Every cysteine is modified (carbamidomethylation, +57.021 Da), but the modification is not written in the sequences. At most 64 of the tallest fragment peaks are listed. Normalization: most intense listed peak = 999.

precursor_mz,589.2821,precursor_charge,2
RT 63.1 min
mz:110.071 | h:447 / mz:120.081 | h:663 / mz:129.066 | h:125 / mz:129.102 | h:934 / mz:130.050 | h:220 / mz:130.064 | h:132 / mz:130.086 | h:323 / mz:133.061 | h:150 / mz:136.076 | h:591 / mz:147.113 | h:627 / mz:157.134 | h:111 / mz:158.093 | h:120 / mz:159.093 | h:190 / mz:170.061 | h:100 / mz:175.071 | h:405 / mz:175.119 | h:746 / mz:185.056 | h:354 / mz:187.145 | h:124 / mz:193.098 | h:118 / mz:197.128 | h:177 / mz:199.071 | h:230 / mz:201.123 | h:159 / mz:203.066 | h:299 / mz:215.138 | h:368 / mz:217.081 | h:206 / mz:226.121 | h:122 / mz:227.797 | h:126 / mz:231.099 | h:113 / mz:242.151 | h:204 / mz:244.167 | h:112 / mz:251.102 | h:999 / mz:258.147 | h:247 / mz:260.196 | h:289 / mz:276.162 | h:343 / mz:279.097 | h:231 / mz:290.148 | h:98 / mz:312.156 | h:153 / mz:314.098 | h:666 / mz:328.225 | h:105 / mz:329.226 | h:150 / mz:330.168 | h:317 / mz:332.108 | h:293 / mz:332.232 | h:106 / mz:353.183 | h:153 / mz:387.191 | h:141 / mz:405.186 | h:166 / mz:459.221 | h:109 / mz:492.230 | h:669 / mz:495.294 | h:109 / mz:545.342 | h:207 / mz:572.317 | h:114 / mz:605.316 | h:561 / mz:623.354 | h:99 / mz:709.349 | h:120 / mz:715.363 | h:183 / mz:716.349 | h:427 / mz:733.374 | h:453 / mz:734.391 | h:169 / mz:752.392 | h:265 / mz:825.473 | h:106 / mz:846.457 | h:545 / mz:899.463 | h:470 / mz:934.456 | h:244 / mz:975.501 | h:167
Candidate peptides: {"DSELQLSEEK": "99%"}
Mods: none; Share of listed intensity explained: 43%; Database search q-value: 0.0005; Organism: Mus musculus; Precursor neutral mass: 1176.550 Da
Fragment assignments: 129.102: y1-H2O; 130.086: y1-NH3; 147.113: y1; 175.071: a2; 185.056: b2-H2O; 203.066: b2; 258.147: y2-H2O; 312.156: int(SEL-H2O); 314.098: b3-H2O; 330.168: int(SEL); 332.108: b3; 387.191: y3-H2O; 492.230: y4; 605.316: y5; 715.363: y6-H2O; 716.349: y6-NH3; 733.374: y6; 846.457: y7; 975.501: y8

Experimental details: Material from Mus musculus was analysed. Proteins were cut into peptides with trypsin. Acquisition details: instrument Orbitrap Exploris 480, fragmentation HCD.